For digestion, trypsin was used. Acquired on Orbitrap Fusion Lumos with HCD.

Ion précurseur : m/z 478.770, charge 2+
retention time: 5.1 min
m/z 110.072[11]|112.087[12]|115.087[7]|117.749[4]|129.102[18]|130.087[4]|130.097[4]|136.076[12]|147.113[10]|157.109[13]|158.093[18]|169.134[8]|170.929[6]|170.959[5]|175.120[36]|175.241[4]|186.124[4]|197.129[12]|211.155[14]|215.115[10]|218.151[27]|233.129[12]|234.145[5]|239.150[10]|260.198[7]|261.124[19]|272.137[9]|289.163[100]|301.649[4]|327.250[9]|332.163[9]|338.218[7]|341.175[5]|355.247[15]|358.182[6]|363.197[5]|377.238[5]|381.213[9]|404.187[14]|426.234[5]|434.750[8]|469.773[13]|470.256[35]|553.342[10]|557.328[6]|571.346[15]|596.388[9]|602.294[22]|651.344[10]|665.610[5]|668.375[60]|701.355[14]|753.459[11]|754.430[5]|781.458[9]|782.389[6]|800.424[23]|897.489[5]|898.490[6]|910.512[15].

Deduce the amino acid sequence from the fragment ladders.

The precursor has m/z 478.770 and charge 2+, which gives a neutral mass of 955.525 Da.

y series (read from the C-terminus; start 19.018, water plus a proton):
y1 175.120: +156.102 = R
y? 289.163: +114.043 = a gap consistent with N, or G + G
y? 404.187: +115.024 = D
y? 602.294: +198.107 = a gap, perhaps P + T
y? 701.355: +99.061 = V
y? 800.424: +99.069 = V
Between the last y ion and the whole peptide (MH+): 156.11 = R

b ladder as read from the N-terminus, with a proton (1.007) as the base:
b? 355.247: +354.240 = a gap, left open
b? 553.342: +198.095 = a gap, perhaps P + T
b? 668.375: +115.033 = D
MH+ - H2O - last b ion: 270.15 = a gap, perhaps N + R

Partial sequence: RVV[198.095]D[114.043]R.

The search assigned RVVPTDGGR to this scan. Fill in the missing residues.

198.095 = PT (calculated 198.100)
114.043 = GG (calculated 114.043)
The whole peptide comes to 955.520 Da, against 955.525 measured.

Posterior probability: 99%
Annotation:
| m/z | ion |
|---|---|
| 112.09 | Imm-R-NH3 |
| 157.11 | y1-H2O |
| 158.09 | y1-NH3 |
| 169.13 | int. VP-CO |
| 175.12 | y1 |
| 197.13 | int. VP |
| 215.12 | y2-NH3 |
| 239.15 | b2-NH3 |
| 272.14 | y3-NH3 |
| 289.16 | y3 |
| 301.65 | y6^2 |
| 327.25 | a3 |
| 338.22 | b3-NH3 |
| 355.25 | b3 |
| 363.20 | b7^2 |
| 404.19 | y4 |
| 470.26 | p-NH3^2 |
| 553.34 | b5 |
| 602.29 | y6 |
| 651.34 | b6-NH3 |
| 668.38 | b6 |
| 701.36 | y7 |
| 800.42 | y8 |